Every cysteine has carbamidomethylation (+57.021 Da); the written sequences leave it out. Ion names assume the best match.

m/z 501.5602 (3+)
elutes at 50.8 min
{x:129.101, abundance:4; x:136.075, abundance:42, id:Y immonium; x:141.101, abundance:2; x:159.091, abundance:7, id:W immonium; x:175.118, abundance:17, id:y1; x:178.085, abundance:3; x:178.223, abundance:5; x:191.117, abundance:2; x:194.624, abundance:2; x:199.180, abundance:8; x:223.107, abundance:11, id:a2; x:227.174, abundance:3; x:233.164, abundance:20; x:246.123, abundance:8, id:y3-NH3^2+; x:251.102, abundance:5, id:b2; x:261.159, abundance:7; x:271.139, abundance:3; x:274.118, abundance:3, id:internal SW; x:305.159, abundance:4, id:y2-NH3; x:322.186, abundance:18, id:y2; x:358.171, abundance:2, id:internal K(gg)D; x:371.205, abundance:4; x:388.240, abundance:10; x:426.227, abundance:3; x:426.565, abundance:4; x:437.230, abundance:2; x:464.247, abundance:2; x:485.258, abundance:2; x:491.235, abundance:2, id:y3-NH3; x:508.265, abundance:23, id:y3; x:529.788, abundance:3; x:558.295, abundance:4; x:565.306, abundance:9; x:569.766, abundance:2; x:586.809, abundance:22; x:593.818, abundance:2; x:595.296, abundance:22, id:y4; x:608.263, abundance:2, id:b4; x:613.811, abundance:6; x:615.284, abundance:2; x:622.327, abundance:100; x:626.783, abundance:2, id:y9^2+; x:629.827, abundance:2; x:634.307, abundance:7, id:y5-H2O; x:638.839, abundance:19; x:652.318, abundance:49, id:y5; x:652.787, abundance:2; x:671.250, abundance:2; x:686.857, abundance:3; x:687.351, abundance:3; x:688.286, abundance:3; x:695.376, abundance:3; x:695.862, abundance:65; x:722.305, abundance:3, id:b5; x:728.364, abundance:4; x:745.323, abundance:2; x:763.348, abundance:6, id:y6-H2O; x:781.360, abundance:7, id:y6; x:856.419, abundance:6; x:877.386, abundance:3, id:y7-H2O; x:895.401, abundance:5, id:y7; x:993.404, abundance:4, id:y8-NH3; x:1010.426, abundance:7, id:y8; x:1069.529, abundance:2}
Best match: YSK(gg)DNEGSWFR
P(correct): 99%
Competing matches: none close
PTMs: a diglycine remnant of ubiquitin on K3 | Formula: C66H91N19O22 | Mass error: +0.1 ppm | Explained intensity: 42% | Bond coverage: 9 of 10 | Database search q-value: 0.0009 | From protein: Protein NipSnap homolog 1 (NIPSNAP1, Q9BPW8) | Location: 35-45 | Measured neutral mass: 1501.659 Da | Specificity: one end was not made by the enzyme | Order taken from the database: Y1-S2

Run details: The analysed material came from Homo sapiens. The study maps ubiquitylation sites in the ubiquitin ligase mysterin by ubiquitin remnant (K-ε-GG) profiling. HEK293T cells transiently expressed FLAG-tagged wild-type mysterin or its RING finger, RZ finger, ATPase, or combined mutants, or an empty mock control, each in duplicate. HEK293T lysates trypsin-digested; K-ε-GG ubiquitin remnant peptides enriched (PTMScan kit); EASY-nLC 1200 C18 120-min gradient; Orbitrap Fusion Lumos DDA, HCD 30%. Conditions of this sample: strain: HEK293T; material: cells; genotype: mysterin ATPase mutant (K2426A/K2775A) overexpression; extract: K-ε-GG ubiquitin remnant peptide enrichment. Cleaved with trypsin. Spectra were recorded on Orbitrap Fusion Lumos using HCD fragmentation.